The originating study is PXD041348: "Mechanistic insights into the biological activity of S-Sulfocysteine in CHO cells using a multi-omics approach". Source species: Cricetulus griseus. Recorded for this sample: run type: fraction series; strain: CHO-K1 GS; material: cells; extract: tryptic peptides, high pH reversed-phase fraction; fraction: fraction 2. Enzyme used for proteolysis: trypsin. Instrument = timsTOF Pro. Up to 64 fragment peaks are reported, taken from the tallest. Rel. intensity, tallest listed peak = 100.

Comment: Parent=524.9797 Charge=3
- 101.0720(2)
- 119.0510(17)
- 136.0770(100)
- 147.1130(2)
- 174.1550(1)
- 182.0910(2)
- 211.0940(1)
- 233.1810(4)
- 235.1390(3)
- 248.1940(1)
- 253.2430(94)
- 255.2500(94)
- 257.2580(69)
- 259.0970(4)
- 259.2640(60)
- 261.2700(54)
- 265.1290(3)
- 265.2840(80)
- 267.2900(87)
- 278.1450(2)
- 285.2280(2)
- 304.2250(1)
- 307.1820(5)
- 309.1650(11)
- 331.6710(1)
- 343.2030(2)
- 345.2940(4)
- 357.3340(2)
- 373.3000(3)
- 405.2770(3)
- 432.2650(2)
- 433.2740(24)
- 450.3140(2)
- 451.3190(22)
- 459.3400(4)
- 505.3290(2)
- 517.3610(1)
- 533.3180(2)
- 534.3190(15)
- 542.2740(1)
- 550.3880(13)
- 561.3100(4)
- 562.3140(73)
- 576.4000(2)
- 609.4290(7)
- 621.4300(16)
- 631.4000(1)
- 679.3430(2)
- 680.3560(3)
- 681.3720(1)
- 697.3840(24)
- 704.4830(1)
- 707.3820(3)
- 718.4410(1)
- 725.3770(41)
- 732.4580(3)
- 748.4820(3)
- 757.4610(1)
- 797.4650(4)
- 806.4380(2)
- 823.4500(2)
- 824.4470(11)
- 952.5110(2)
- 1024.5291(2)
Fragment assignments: 451.32 [y1 +K(+304.21)], 550.39 [y2 +V], 621.43 [y3 +A], 433.27 [b1 +(+304.21)-Q], 562.31 [b2 +E], 725.38 [b3 +Y], 824.45 [b4 +V], 952.51 [b5 +Q], 732.46 [y4-NH3], 806.44 [b4-H2O], 405.28 [a1], 534.32 [a2], 697.38 [a3], 101.07 [immonium Q], 136.08 [immonium Y]
Call: (+304.21)-QEYVQAVK(+304.21), probability 99%
Modifications: a TMTpro tag on the N-terminus and a TMTpro tag on K8
Explained intensity: 35%
Bonds covered: 7 of 7
Precursor neutral mass: 1571.917 Da
Peptide ends: one end was not made by the enzyme
Order not shown by the fragments: none